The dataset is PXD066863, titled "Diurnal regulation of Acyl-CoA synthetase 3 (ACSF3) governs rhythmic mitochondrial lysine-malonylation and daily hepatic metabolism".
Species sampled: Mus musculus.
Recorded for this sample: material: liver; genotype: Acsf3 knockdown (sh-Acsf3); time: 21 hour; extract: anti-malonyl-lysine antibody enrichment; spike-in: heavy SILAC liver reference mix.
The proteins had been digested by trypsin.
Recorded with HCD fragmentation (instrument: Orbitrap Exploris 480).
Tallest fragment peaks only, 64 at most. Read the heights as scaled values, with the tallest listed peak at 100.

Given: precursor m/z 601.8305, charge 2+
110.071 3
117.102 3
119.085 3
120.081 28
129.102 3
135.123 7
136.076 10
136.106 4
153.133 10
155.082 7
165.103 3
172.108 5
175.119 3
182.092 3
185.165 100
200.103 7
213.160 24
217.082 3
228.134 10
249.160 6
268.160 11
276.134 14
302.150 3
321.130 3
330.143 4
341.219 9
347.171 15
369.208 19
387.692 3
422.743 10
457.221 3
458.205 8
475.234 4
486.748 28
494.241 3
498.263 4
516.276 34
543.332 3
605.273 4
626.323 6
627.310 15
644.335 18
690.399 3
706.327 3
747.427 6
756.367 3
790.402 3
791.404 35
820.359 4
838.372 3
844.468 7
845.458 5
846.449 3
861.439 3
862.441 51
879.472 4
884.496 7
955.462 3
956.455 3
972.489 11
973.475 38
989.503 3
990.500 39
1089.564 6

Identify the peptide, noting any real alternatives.
LVQAFQFTDK[Label:13C(6)]
ID confidence: confident

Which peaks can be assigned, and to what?
m/z 120.081: immonium F
m/z 135.123: y1-H2O
m/z 136.106: y1-NH3
m/z 153.133: y1
m/z 172.108: int(QA-CO)
m/z 185.165: a2
m/z 200.103: int(QA)
m/z 213.160: b2
m/z 217.082: int(TD)
m/z 228.134: int(VQ)
m/z 268.160: y2
m/z 276.134: int(FQ)
m/z 341.219: b3
m/z 347.171: int(QAF)
m/z 369.208: y3
m/z 387.692: y6-NH3^2
m/z 475.234: int(QAFQ)
m/z 486.748: y8-H2O^2
m/z 494.241: int(AFQF)
m/z 498.263: y4-H2O
m/z 516.276: y4
m/z 626.323: y5-H2O
m/z 627.310: y5-NH3
m/z 644.335: y5
m/z 791.404: y6
m/z 862.441: y7
m/z 972.489: y8-H2O
m/z 973.475: y8-NH3
m/z 990.500: y8
m/z 1089.564: y9

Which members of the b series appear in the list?
b2 and b3.

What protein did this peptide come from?
Peroxiredoxin-1 (Prdx1, P35700), residues 159 to 168.

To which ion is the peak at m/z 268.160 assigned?
For m/z 268.160, the assignment is y2: the last 2 residues (DK), charge 1+.

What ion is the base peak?
The peak at m/z 185.165 belongs to a2, i.e. the first 2 residues (LV), charge 1+, minus CO.